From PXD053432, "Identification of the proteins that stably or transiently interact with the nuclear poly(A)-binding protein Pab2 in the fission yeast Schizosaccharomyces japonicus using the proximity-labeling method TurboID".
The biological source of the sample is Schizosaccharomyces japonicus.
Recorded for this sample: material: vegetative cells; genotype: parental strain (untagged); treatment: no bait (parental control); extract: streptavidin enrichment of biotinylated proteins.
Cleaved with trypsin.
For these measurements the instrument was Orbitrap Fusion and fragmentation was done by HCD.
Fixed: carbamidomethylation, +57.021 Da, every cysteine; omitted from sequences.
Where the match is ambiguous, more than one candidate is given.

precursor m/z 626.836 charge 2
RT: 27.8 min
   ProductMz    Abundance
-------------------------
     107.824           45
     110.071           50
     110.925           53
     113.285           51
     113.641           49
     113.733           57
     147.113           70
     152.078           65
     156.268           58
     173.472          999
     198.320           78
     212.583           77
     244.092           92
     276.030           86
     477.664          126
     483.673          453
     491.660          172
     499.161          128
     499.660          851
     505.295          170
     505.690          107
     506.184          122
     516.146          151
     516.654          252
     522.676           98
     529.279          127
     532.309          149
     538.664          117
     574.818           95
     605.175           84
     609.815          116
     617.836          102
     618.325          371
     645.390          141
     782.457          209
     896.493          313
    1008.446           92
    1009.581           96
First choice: NELNHLANTVK (confidence 99%)
Molecular formula: C53H89N17O18
Intensity explained: 27%
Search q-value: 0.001
From protein: UTP--glucose-1-phosphate uridylyltransferase (fyu1, B6JXG2)
Residues: 36-46
Precursor neutral mass: 1251.657 Da
Order not fixed by the main ion series: N1-E2, A7-V10
Annotation: 147.113 = y1 | 532.309 = y5 | 645.390 = y6 | 782.457 = y7 | 896.493 = y8 | 1009.581 = y9 | 505.295 = y9^2 | 244.092 = b2 | 617.836 = parent-18^2 | 618.325 = parent-17^2 | 110.071 = imm. H